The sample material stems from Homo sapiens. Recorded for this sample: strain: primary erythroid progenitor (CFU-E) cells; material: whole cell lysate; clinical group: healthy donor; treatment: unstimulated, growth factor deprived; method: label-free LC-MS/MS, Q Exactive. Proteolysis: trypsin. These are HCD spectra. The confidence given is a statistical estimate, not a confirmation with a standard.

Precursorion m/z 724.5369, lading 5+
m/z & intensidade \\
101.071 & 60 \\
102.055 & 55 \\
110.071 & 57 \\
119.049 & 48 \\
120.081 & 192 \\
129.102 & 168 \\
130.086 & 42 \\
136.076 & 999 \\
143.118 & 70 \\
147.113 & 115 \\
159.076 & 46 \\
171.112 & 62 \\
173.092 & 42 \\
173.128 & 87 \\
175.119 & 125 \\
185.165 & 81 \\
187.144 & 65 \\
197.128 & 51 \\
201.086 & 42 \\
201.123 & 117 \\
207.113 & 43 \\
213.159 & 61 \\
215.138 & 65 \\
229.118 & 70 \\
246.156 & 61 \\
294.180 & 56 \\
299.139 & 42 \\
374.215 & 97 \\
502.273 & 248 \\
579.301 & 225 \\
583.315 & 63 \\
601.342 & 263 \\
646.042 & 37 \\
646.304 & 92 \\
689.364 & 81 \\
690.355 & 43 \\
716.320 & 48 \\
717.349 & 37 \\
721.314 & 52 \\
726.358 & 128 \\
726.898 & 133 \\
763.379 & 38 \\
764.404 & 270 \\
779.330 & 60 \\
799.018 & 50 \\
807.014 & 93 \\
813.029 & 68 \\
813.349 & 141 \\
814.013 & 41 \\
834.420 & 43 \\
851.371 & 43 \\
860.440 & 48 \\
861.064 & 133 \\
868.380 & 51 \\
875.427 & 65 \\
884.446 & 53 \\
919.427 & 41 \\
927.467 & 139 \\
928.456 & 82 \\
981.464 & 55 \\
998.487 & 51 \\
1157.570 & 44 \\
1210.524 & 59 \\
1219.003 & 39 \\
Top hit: IDGNLDYRDHEKDQM(+15.99)TC(+57.02)LDTLAAYYVQQAR [0.90]
Formula: C153H236N44O54S2
Intensity explained: 45%
Cleavages seen: 9 of 29
Identified fragments: imm. Q 101.07, imm. E 102.06, imm. H 110.07, imm. Y 136.08, y1 175.12, TL-CO internal 187.14, TL-H2O internal 197.13, a2 201.12, TL internal 215.14, b2 229.12, y2 246.16, y3 374.22, y4 502.27, y5 601.34, y6 764.40, b19+++ 779.33, y7 927.47